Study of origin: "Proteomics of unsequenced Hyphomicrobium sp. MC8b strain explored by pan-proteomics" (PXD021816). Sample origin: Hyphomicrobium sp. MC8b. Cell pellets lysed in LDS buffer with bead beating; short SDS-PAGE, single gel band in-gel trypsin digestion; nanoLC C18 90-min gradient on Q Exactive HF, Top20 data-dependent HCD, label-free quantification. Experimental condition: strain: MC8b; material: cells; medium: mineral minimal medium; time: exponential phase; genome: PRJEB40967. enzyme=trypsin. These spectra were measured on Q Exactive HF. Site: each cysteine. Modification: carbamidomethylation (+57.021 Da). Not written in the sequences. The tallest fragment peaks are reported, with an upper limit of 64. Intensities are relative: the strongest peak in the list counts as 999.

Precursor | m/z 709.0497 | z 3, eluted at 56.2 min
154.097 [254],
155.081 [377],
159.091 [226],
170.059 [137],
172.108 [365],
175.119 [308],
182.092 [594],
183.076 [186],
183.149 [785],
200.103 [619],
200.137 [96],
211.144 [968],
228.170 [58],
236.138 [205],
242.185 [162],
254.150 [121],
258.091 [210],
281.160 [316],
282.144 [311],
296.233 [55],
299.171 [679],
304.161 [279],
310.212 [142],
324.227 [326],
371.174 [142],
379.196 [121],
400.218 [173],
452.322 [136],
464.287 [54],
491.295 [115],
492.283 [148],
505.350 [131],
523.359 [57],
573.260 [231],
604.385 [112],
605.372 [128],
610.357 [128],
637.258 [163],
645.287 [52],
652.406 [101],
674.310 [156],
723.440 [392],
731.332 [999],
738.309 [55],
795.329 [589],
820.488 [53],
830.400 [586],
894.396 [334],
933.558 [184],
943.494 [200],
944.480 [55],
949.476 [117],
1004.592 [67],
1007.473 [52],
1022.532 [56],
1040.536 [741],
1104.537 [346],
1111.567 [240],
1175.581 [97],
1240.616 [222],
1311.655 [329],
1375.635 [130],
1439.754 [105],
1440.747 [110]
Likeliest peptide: QAVPLIKAEAPLVGTGM[+15.9949]EER
ID confidence: 99%
PTMs: oxidation on M17
Precursor error: +1.1 ppm
Explained intensity: 67%
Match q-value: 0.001
Fragment ions: 731.332: y7-CH4SO; 1040.536: y10-CH4SO; 299.171: b3; 200.103: b2; 182.092: b2-H2O; 795.329: y7; 830.400: y8-CH4SO; 172.108: a2; 1104.537: y10; 894.396: y8; 1311.655: y13-CH4SO; 324.227: internal PLI; 281.160: b3-H2O; 282.144: b3-NH3; 175.119: y1; 304.161: y2; 1111.567: y11-CH4SO; 573.260: y5-CH4SO; 1240.616: y12-CH4SO; 183.076: b2-NH3; 400.218: internal KAEA; 637.258: y5; 674.310: y6-CH4SO; 492.283: b5-NH3; 310.212: internal VPL; 452.322: internal PLIK; 1375.635: y13; 605.372: b6-NH3; 379.196: b4-NH3; 491.295: b5-H2O; 604.385: b6-H2O; 1440.747: y14-CH4SO 13C; 1439.754: y14-CH4SO; 652.406: internal PLIKAE; 1175.581: y11; 523.359: internal PLIKA; 738.309: y6; 1007.473: y9